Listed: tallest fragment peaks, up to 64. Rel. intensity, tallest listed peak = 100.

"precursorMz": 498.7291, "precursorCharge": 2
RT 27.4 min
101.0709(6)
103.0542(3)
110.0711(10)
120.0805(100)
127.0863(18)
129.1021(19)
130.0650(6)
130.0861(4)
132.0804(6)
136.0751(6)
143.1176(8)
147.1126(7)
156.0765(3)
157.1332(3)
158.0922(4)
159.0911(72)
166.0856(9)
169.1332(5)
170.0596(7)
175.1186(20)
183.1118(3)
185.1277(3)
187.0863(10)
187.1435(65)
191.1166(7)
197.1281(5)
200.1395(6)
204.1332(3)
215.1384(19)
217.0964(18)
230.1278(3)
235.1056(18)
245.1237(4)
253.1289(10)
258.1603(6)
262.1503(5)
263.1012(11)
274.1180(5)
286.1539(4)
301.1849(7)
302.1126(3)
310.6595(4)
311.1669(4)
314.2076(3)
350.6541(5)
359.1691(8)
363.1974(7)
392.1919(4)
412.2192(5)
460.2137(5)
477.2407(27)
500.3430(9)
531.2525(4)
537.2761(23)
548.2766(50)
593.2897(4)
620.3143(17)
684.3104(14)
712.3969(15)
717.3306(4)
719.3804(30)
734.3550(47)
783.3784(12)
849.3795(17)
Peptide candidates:
1) FDWANTSR - 0.99
Molecular formula: C44H61N13O14
Calculated mass: 995.4461 Da
Precursor mass error: -2.5 ppm
Backbone bonds with an ion: 7 of 7
Peak annotations:
175.12: y1
262.15: y2
363.20: y3
477.24: y4
548.28: y5
734.36: y6
849.38: y7
263.10: b2
158.09: y1-NH3
245.12: y2-NH3
460.21: y4-NH3
531.25: y5-NH3
717.33: y6-NH3
359.17: y6-NH3++
235.11: a2
274.12: int DW-CO
302.11: int DW
120.08: immonium F
159.09: immonium W

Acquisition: Taxonomy: Homo sapiens. Recorded for this sample: run type: fraction series; strain: HCCLM3; material: cells; health: hepatocellular carcinoma; method: Q Exactive, data-dependent LC-MS/MS. Fragmentation type: HCD.